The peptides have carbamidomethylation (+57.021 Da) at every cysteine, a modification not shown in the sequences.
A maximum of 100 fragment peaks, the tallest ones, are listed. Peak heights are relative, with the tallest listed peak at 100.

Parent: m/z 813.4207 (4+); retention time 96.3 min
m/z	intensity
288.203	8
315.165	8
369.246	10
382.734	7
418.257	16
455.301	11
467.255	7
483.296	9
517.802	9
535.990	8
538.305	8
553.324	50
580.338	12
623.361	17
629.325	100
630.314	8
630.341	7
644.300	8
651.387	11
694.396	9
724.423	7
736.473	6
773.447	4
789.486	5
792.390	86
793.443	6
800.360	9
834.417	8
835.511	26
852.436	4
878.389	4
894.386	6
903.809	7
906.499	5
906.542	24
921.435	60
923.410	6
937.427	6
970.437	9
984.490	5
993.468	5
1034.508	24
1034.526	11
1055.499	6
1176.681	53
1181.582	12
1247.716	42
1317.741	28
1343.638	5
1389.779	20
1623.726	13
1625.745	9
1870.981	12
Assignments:
ion	m/z
y2 +IR	288.203
y5 +PED	629.325
y5++	315.165
y6 +Y	792.390
y7 +E	921.435
y8 +I	1034.508
y9 +F	1181.582
b4	369.246
b5 +N	483.296
b6 +P	580.338
b7 +A	651.387
b9 +LA	835.511
b10 +A	906.542
b13 +QAA	1176.681
b14 +A	1247.716
b16 +AA	1389.779
y18-H2O++	993.468
a5	455.301
Leading candidate: LAAINPALAAQAAAAATAGNSSYFIEYPEDIR 60%; or LAALNPALAAQAAAAATAGNSSYFIEYPEDIR 30%
Precursor neutral mass: 3249.654 Da

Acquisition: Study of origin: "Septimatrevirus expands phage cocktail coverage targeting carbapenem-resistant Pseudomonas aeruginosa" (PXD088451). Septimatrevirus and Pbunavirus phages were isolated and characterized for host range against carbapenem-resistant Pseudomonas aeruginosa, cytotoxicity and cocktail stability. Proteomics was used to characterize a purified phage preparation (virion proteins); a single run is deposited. The peptides result from digestion with trypsin. Acquired on timsTOF HT.